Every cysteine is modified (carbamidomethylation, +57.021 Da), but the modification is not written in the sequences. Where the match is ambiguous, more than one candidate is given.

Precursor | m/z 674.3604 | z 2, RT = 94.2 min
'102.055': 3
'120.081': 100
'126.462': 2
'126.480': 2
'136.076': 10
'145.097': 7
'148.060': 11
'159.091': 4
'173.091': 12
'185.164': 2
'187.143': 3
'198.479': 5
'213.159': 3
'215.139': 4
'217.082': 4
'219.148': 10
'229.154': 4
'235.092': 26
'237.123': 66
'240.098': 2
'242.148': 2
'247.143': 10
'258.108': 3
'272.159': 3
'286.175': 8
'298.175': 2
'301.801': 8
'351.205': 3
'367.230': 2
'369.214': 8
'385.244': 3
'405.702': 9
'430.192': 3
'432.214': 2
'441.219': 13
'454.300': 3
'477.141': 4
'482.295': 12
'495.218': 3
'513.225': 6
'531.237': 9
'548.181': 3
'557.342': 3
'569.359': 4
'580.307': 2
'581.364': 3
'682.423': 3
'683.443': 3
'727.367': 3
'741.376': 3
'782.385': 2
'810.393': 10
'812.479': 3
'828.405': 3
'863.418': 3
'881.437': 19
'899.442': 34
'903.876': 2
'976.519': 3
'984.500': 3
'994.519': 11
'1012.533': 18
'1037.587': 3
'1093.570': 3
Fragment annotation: y2 +FA = 237.12; b2 +TA = 173.09; b4 +EQ = 430.19; b5 +T = 531.24; b7 +PL = 741.38; b8 +S = 828.41; b9 +A = 899.44; b10 +L = 1012.53; b5-18 = 513.23; b8-18 = 810.39; b9-18 = 881.44; b10-18 = 994.52; a2 = 145.10; internal LV-28 = 185.16; internal LV = 213.16; internal VF-28 = 219.15; internal EQ-18 = 240.10; internal VF = 247.14; internal EQ = 258.11; internal LSA = 272.16; internal PLS = 298.18; internal PLSA = 369.21; internal LSAL = 385.24; internal PLSAL = 482.30; internal PLSALV = 581.36; Imm-E = 102.06; Imm-F = 120.08
Call: TAEQTPLSALVFA
Confidence: 99%
Alternative assignments: none found
Modified residues: none
Elemental formula: C61H98N14O20
Monoisotopic mass: 1346.7082 Da
Share of listed intensity explained: 68%
From protein: Aldehyde dehydrogenase (SMACR_08869, A0A8S8ZEQ2)
Residues: 191-203
Species: Sordaria macrospora
Precursor neutral mass: 1346.706 Da
Termini: one end was not made by the enzyme

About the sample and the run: Taxon: Sordaria macrospora. Cleavage enzyme: trypsin.